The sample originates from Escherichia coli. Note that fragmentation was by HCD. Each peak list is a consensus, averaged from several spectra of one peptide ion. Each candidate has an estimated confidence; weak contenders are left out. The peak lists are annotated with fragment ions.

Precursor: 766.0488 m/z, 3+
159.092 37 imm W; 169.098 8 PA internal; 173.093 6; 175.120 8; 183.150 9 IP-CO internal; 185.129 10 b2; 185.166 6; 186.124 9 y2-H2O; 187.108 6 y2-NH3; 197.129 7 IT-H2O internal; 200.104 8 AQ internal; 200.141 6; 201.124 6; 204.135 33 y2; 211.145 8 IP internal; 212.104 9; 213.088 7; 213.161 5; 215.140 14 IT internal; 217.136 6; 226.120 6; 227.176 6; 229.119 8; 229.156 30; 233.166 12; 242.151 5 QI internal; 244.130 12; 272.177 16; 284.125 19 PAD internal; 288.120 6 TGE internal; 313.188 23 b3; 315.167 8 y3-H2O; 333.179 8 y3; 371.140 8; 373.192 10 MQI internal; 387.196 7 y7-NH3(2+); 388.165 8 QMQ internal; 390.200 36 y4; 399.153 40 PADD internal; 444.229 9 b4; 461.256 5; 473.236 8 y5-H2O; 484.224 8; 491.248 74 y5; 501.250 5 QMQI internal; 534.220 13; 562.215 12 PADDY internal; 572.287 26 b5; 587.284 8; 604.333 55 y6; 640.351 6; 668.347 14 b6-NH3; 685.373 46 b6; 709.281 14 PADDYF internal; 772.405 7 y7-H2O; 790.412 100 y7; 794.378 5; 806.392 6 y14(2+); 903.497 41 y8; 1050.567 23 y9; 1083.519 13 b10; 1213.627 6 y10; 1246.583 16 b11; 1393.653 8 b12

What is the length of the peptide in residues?
Residue count: 20.

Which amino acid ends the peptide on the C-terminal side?
It is lysine (K).

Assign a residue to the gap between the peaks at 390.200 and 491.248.
gap=101.048; residue=threonine (T); residue mass=101.048

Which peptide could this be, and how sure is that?
LAQMQIPADDYFIWITGEGK (confidence 99%)

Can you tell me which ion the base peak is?
The peak at m/z 790.412 is assigned to y7, which represents the last 7 residues (WITGEGK), charge 1+.

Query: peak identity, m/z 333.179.
The signal at m/z 333.179 is annotated y3: the last 3 residues (EGK), charge 1+.